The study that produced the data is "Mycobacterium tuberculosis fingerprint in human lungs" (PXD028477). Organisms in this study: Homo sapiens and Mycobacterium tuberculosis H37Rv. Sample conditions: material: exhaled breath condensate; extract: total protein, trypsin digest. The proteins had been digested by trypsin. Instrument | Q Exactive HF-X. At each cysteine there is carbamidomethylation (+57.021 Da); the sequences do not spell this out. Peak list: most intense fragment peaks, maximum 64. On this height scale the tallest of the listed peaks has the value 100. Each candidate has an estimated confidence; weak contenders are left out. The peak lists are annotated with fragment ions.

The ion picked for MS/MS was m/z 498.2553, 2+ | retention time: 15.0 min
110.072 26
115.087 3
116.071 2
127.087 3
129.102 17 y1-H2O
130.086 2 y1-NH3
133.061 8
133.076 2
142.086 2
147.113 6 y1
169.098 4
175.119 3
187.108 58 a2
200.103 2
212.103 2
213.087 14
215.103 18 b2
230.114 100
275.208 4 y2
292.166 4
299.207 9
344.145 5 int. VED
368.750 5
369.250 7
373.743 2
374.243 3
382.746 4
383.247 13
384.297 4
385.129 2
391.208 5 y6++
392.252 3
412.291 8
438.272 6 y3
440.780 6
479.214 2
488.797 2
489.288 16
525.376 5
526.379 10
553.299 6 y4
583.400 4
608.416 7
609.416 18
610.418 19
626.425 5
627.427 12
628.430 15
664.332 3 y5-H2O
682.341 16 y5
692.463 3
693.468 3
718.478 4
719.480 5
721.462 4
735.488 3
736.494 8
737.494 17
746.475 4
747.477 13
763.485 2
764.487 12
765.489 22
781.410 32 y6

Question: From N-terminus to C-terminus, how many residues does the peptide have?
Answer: Residue count: 8.

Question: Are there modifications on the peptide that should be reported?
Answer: No, nothing to report.

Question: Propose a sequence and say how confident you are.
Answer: DVVEDYKK [high, 99%]

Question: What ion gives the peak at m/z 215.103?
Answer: The ion observed at m/z 215.103 is b2. It represents the first 2 residues (DV), charge 1+.

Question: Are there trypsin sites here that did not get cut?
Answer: Count: 1. Location: after K7.

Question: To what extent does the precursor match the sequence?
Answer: Theory gives m/z 498.2558; the error is then -1.1 ppm.